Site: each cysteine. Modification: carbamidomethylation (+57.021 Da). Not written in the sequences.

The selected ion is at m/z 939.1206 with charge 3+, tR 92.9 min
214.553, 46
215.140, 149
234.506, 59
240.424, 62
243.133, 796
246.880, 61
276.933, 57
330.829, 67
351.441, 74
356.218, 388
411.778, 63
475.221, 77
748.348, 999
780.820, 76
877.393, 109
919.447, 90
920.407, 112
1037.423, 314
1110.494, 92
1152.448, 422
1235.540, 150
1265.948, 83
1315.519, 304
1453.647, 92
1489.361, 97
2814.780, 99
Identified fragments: 215.140 -> a2; 243.133 -> b2; 356.218 -> b3; 475.221 -> internal PYVD; 748.348 -> y7; 877.393 -> y8; 1037.423 -> y9; 1152.448 -> y10; 1315.519 -> y11
Shortlist:
- LELIQTSKPYVDIYDCEPSNSSEK - 90%
Molecular formula: C122H191N29O45S | Mass error: +4.6 ppm | Matched intensity: 72% | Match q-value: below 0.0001 | Stretches of unproven order: L1-E2, I4-I13, P18-K24

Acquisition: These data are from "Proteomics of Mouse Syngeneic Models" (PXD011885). The sample originates from Mus musculus. Experimental condition: strain: A20; tumor type: B cell lymphoma; extract: membrane-enriched fraction. Enzyme used for proteolysis: trypsin. Acquired on Q Exactive with HCD.